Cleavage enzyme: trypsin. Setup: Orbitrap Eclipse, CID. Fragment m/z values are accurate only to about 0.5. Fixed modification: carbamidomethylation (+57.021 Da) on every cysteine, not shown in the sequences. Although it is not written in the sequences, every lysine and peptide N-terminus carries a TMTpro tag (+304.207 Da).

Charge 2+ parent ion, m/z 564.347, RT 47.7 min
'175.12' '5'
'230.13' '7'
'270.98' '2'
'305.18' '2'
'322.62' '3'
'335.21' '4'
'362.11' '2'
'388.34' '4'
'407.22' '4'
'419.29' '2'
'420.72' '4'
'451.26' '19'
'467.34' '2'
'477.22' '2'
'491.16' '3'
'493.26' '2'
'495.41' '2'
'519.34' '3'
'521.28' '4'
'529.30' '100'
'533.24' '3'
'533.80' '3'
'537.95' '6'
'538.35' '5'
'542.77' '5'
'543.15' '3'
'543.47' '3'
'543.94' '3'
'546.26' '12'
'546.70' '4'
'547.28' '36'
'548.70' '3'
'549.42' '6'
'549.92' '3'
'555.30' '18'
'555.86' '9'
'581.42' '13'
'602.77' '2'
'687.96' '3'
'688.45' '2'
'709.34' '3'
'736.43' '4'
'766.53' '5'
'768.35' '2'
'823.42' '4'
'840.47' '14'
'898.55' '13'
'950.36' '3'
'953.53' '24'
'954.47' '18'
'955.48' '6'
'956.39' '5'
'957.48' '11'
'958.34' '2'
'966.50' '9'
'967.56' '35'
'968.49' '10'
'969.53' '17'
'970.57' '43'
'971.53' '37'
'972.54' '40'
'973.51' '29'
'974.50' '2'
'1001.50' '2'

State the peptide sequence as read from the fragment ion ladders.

The 2+ precursor ion, m/z 564.347, has neutral mass 1126.679 Da.

In the y series, reading runs from the C-terminus and begins at water plus a proton (19.018):
y1 175.12: +156.10 = R
y? 581.42: +406.30 = residues left unassigned
y? 709.34: +127.92 = Q
y? 766.53: +57.19 = G
Between the last y ion and the whole peptide (MH+): 361.16 = G with the terminal +304.21

Take a proton (1.007) as the start and read the b series from the N-terminus:
b? 419.29: +418.28 = a mass that would fit N, or G + G, after taking off the terminal +304.21
b? 547.28: +127.99 = Q
b? 840.47: +293.19 = tentatively H + R, order unknown
b? 953.53: +113.06 = L/I
Delta (MH+ - H2O - last b): 156.15 = R

Sequence with mass gaps: GGQ(293.19 Da)LR. Any L could be I.

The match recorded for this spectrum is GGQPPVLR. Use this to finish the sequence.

PPV accounts for the 293.19 gap (calc. 293.174).
Peptide mass: 1126.678 Da (calculated).

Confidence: secure, 99%
Ion assignments: y1+ = 175.12, b2+ = 419.29, a3+ = 519.34, b3-H2O+ = 529.30, b3+ = 547.28, p-H2O++ = 555.30, y5+ = 581.42, y6+ = 709.34, y7+ = 766.53, b6-NH3+ = 823.42, b6+ = 840.47, b7+ = 953.53, b7+ 13C = 954.47